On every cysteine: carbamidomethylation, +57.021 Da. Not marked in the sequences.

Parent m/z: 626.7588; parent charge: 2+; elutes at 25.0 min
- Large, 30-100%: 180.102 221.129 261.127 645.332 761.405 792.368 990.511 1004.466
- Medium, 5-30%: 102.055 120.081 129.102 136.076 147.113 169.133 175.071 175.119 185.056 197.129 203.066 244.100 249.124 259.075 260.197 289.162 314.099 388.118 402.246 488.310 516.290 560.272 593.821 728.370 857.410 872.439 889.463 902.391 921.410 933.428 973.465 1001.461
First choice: DSEEM[Oxidation]ENLNR
Confidence in the match: confident, 99%
Mods: oxidation on M5 | Formula: C47H77N15O23S | Calculated monoisotopic mass: 1251.5037 Da | Matched intensity: 34% | Cleavages seen: 8 of 9 | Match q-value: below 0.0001
Assigned peaks: 102.055 Imm-E | 175.071 a2 | 175.119 y1 | 185.056 b2-H2O | 203.066 b2 | 289.162 y2 | 314.099 b3-H2O | 402.246 y3 | 516.290 y4 | 645.332 y5 | 728.370 y6-CH4SO | 792.368 y6 | 857.410 y7-CH4SO | 921.410 y7
Probably co-isolated: IM[Oxidation]TQGTDEVIK (2+), giving 147.113 y1 | 260.197 y2 | 261.127 b2 | 488.310 y4 | 761.405 y7 | 889.463 y8 | 990.511 y9

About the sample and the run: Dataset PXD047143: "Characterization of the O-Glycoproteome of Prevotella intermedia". The sample originates from Prevotella intermedia ATCC 25611 = DSM 20706. Protein digestion was performed with trypsin. These spectra were measured on Orbitrap Fusion Lumos.